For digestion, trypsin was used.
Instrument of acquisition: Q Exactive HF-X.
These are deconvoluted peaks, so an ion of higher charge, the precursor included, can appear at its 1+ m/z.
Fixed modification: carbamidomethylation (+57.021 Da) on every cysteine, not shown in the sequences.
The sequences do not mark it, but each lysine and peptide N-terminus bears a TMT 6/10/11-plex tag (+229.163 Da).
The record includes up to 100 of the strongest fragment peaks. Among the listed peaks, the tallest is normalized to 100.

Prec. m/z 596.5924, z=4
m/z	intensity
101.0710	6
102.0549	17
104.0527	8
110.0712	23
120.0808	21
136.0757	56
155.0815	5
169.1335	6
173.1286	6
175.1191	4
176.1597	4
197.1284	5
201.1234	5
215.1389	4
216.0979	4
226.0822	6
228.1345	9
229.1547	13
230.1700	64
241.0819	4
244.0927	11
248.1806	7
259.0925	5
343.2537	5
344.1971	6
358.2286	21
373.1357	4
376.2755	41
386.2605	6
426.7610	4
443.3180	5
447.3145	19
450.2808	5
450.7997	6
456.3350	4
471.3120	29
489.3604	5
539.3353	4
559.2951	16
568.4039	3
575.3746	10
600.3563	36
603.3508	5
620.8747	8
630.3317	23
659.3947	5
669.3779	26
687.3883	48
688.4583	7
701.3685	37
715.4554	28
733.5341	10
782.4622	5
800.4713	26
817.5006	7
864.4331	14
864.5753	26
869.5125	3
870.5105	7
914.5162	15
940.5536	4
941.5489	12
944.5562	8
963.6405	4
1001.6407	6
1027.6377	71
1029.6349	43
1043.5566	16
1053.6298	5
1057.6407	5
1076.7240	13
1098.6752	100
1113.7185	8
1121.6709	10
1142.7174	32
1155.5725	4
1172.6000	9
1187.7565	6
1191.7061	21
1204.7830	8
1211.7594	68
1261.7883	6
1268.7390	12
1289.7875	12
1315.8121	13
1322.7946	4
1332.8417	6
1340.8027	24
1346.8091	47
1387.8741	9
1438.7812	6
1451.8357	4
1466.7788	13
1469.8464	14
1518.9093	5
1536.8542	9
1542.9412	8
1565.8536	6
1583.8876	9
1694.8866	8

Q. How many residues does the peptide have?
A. The peptide has 14 residues.

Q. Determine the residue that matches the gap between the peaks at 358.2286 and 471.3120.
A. Observed 113.0834, residue mass 113.0841, matched to leucine or isoleucine (L/I).

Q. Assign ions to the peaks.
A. 376.2755 y1 | 733.5341 y2 | 864.5753 y3 | 1027.6377 y4 | 1098.6752 y5 | 1211.7594 y6 | 1340.8027 y7 | 1469.8464 y8 | 1583.8876 y9 | 358.2286 b1 | 471.3120 b2 | 600.3563 b3 | 687.3883 b4 | 800.4713 b5 | 914.5162 b6 | 1043.5566 b7 | 1172.6000 b8 | 1322.7946 y7-18 | 1451.8357 y8-18 | 669.3779 b4-18 | 782.4622 b5-18 | 1155.5725 b8-17 | 443.3180 a2 | 659.3947 a4 | 173.1286 internal SL-28 | 201.1234 internal SL | 216.0979 internal NE-28 | 226.0822 internal NE-18 | 228.1345 internal LN | 241.0819 internal EE-18 | 244.0927 internal NE | 259.0925 internal EE | 373.1357 internal NEE | 101.0710 imm. Q | 102.0549 imm. E | 104.0527 imm. M | 136.0757 imm. Y | 230.1700 whole tag

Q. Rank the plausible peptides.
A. QIESLNEELAYMKK (very strong, 99%)

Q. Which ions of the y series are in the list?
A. y1, y2, y3, y4, y5, y6, y7, y8 and y9.

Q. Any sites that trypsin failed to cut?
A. The number of missed sites is 1: after K13.

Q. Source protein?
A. Keratin, type I cytoskeletal 12 (KRT12, Q99456), residues 252 to 265; number of other genes with the same peptide: 1.